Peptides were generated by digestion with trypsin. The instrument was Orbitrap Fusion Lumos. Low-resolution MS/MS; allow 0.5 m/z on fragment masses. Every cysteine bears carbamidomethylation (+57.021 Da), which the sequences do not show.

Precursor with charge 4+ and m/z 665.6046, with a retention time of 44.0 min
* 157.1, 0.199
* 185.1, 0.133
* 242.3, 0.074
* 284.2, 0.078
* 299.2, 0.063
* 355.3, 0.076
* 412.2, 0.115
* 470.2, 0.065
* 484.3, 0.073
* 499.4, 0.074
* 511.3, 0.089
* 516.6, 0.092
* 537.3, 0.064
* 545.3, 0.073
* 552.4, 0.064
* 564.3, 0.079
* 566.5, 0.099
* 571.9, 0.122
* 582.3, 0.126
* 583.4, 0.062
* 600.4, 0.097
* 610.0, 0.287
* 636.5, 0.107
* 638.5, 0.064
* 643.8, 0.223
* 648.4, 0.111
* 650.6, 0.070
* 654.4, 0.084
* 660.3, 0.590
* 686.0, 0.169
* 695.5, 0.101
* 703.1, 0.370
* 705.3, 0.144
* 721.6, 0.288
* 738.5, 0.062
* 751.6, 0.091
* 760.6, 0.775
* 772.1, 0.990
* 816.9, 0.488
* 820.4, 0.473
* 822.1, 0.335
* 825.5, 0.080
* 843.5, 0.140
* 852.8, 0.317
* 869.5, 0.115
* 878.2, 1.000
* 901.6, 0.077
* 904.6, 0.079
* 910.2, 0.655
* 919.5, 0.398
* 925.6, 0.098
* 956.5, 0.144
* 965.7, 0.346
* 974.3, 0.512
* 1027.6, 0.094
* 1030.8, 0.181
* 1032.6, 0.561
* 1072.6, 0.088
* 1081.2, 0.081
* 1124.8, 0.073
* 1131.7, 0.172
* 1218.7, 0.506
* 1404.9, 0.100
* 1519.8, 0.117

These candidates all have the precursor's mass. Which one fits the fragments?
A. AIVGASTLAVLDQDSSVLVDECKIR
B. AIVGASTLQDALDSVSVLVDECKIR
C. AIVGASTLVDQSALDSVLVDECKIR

B - AIVGASTLQDALDSVSVLVDECKIR.

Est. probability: 99%
Peak labels: 760.6 [y13(2+)] | 910.2 [y16(2+)] | 1032.6 [y8] | 974.3 [y17(2+)] | 1218.7 [y10] | 816.9 [y14(2+)] | 820.4 [y6] | 919.5 [y7] | 703.1 [y12(2+)] | 852.8 [y15(2+)] | 721.6 [b15(2+)] | 610.0 [y10(2+)] | 157.1 [a2 or y1-H2O] | 1030.8 [y18(2+)] | 1131.7 [y9] | 705.3 [y5] | 956.5 [b10] | 843.5 [y15-H2O(2+)] | 185.1 [b2] | 582.3 [b7-H2O] | 1519.8 [y13] | 412.2 [b5] | 1404.9 [y12] | 566.5 [y9(2+)] | 600.4 [b7] | 1027.6 [b11] | 751.6 [y13-H2O(2+)] | 1081.2 [y19(2+)] | 284.2 [b3] | 499.4 [b6] | 1124.8 [y20(2+)] | 545.3 [y14(3+)] | 583.4 [b7-H2O 13C]